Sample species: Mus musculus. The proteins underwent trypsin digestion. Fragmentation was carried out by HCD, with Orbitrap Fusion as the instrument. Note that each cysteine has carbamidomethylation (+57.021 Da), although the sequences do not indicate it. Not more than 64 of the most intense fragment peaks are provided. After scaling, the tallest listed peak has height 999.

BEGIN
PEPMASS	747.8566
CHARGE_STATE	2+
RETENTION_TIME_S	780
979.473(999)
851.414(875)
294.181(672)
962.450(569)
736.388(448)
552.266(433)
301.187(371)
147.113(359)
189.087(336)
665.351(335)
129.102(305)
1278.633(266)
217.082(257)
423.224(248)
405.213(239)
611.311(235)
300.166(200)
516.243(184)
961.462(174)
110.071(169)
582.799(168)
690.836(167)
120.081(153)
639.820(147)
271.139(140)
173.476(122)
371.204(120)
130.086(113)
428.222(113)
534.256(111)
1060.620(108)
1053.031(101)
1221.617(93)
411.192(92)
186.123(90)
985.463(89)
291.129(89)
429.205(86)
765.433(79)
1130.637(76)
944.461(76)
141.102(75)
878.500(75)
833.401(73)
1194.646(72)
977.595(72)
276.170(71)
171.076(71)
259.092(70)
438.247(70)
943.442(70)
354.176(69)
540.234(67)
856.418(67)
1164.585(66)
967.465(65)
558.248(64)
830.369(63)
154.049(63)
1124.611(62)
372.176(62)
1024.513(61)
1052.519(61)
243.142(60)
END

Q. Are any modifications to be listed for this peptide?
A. Yes, specifically a diglycine remnant of ubiquitin on K4.

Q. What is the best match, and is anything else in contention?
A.
1) SEGK(gg)QDALEEFK - confident, 99%

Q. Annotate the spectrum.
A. y8 979.473 | y7 851.414 | y2 294.181 | y8-17 962.450 | y6 736.388 | y4 552.266 | y1 147.113 | a2 189.087 | y5 665.351 | y1-18 129.102 | y10 1278.633 | b2 217.082 | y3 423.224 | y3-18 405.213 | y9^2 611.311 | int(GK(gg)) 300.166 | b4 516.243 | y8-18 961.462 | imm(F) 120.081 | y10^2 639.820 | int(K(gg)Q) 371.204 | y1-17 130.086 | int(GK(gg)Q) 428.222 | y4-18 534.256 | y9 1221.617 | y7-18 833.401 | y2-18 276.170 | int(EE) 259.092 | b8 943.442 | b7 830.369 | int(LEE) 372.176